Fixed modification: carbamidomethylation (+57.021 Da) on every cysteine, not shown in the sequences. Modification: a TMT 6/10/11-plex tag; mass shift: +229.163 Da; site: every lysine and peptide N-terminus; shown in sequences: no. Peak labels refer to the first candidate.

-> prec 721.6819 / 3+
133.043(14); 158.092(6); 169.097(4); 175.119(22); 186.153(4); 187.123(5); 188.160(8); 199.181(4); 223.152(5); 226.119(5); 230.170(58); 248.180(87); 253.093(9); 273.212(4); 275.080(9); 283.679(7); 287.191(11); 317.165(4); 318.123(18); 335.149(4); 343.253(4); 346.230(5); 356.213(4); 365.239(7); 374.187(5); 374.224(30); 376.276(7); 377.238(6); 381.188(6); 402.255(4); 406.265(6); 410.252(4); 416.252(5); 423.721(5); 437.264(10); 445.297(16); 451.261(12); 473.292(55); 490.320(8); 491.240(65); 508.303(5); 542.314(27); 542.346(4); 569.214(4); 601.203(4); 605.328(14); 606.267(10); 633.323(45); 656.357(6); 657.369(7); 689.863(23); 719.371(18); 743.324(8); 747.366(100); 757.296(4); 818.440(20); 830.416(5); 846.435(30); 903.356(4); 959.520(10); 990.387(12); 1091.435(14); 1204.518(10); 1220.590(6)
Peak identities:
175.119	y1
335.149	y2
491.240	y4
606.267	y5
743.324	y6
903.356	y7
990.387	y8
1091.435	y9
1204.518	y10
287.191	b1
374.224	b2
473.292	b3
633.323	b4
747.366	b5
846.435	b6
959.520	b7
158.092	y1-17
318.123	y2-17
356.213	b2-18
346.230	a2
445.297	a3
605.328	a4
719.371	a5
818.440	a6
253.093	int HD
275.080	int CN
133.043	immonium C(cam)
230.170	cleaved tag
What it could be:
#1 GSVCNVLLTSCHDGVCR: secure, 99%
Molecular formula: C84[13C]4H148N27[15N]O29S3
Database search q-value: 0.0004
Measured neutral mass: 2162.024 Da

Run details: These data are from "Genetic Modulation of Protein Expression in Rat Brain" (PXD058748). Sample from Rattus norvegicus. Sample details: material: whole brain. The peptides result from digestion with trypsin. Which instrument and fragmentation? Orbitrap Fusion and HCD.